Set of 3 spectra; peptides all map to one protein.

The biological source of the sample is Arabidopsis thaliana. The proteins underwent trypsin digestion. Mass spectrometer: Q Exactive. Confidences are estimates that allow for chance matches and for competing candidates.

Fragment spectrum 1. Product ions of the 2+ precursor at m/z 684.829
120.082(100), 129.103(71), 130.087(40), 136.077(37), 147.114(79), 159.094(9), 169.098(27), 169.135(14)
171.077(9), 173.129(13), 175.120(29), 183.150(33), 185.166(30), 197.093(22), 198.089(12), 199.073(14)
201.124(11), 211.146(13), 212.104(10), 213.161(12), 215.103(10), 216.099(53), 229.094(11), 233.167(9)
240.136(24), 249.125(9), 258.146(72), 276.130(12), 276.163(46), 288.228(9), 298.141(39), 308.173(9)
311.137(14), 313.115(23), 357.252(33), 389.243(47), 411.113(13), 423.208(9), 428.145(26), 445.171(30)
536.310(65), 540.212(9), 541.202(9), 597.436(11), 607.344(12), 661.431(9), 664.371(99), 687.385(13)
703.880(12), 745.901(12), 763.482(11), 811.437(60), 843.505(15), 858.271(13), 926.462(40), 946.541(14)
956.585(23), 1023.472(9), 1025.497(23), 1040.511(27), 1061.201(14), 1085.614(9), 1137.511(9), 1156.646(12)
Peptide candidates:
- [Acetyl]-ATNNDFGAFIEK: 99%
Assignments: imm F = 120.082 | y(1)-H2O = 129.103 | y(1)-NH3 = 130.087 | y(1) = 147.114 | b(2)-H2O = 197.093 | int. TN-H2O = 198.089 | b(2) = 215.103 | int. TN = 216.099 | int. NN = 229.094 | y(2)-H2O = 258.146 | b(3)-H2O = 311.137 | y(3) = 389.243 | int. TNND = 445.171 | y(4) = 536.310 | b(5)-H2O = 540.212 | y(5) = 607.344 | y(6) = 664.371 | y(7) = 811.437 | y(8) = 926.462 | y(9)-NH3 = 1023.472 | y(9) = 1040.511 | y(10)-NH3 = 1137.511

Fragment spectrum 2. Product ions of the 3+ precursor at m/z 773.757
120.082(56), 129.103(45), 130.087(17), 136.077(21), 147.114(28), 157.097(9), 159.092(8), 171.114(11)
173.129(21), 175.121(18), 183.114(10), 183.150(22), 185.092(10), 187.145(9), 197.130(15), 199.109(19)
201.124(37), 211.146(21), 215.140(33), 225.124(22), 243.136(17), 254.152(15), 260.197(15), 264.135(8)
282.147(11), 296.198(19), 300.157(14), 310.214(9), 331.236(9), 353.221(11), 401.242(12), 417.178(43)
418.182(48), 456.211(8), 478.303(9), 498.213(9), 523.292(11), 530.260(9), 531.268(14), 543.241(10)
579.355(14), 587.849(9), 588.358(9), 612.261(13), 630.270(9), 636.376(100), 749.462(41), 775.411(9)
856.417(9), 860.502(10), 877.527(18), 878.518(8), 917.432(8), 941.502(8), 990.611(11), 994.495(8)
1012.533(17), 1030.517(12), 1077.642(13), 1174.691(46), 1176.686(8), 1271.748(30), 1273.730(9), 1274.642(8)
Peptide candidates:
- VTISPTSTSSSPPSLQGLTFAIK: 99%
Assignments: imm F = 120.082 | y(1)-H2O = 129.103 | y(1)-NH3 = 130.087 | y(1) = 147.114 | int. SP-CO = 157.097 | int. GL = 171.114 | a(2) = 173.129 | b(2)-H2O = 183.114 | int. SP = 185.092 | int. TI-CO = 187.145 | int. TI-H2O = 197.130 | int. PT = 199.109 | b(2) = 201.124 | int. TI = 215.140 | y(2) = 260.197 | int. SPP-H2O = 264.135 | int. SPP = 282.147 | b(3)-H2O = 296.198 | y(3) = 331.236 | b(4) = 401.242 | y(4) = 478.303 | int. PPSLQ = 523.292 | y(5) = 579.355 | y(11)++ = 587.849 | y(12)++ = 636.376 | y(7) = 749.462 | y(8)-NH3 = 860.502 | y(8) = 877.527 | y(9) = 990.611 | b(11)-H2O = 1030.517 | y(10) = 1077.642 | y(11) = 1174.691 | y(12) = 1271.748

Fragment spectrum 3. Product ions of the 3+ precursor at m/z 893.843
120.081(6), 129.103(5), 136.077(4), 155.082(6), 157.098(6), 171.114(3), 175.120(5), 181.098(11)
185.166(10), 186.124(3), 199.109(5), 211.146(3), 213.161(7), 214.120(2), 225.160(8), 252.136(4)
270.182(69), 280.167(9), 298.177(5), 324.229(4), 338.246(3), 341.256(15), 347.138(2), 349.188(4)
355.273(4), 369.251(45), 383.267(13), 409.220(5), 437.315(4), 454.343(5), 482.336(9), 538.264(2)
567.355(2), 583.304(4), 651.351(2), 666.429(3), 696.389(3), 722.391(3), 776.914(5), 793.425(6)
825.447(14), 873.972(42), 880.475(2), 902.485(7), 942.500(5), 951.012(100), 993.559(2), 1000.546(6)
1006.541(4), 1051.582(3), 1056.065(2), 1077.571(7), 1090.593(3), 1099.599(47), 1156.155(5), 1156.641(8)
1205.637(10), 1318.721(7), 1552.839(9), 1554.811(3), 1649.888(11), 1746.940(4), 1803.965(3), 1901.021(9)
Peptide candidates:
- GVLVIPTVPGPPPHLQANVAALESFR: 99%
Assignments: imm F = 120.081 | a(2) = 129.103 | int. PG = 155.082 | b(2) = 157.098 | int. VA = 171.114 | y(1) = 175.120 | int. PT-H2O = 181.098 | int. VL-CO = 185.166 | int. NV-CO = 186.124 | int. PT = 199.109 | int. IP = 211.146 | int. VL = 213.161 | int. NV = 214.120 | int. PGP = 252.136 | b(3) = 270.182 | int. PTV-H2O = 280.167 | int. PTV = 298.177 | a(4) = 341.256 | int. PGPP = 349.188 | b(4) = 369.251 | y(3) = 409.220 | a(5) = 454.343 | b(5) = 482.336 | y(4) = 538.264 | int. PGPPPH = 583.304 | y(5) = 651.351 | y(6) = 722.391 | y(14)++ = 776.914 | y(7) = 793.425 | y(15)++ = 825.447 | y(16)++ = 873.972 | y(17)++ = 902.485 | y(18)-NH3++ = 942.500 | y(18)++ = 951.012 | y(19)++ = 1000.546 | y(9) = 1006.541 | y(10) = 1077.571 | y(21)-H2O++ = 1090.593 | y(21)++ = 1099.599 | y(11) = 1205.637 | y(12) = 1318.721 | y(14) = 1552.839 | y(15) = 1649.888 | y(16) = 1746.940 | y(17) = 1803.965 | y(18) = 1901.021

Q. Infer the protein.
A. Amidase 1 (AMI1, Q9FR37).

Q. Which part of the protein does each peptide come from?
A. ATNNDFGAFIEK (2-13), VTISPTSTSSSPPSLQGLTFAIK (14-36), GVLVIPTVPGPPPHLQANVAALESFR (345-370).

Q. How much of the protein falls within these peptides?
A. Of 425 residues, they cover 61 (14%).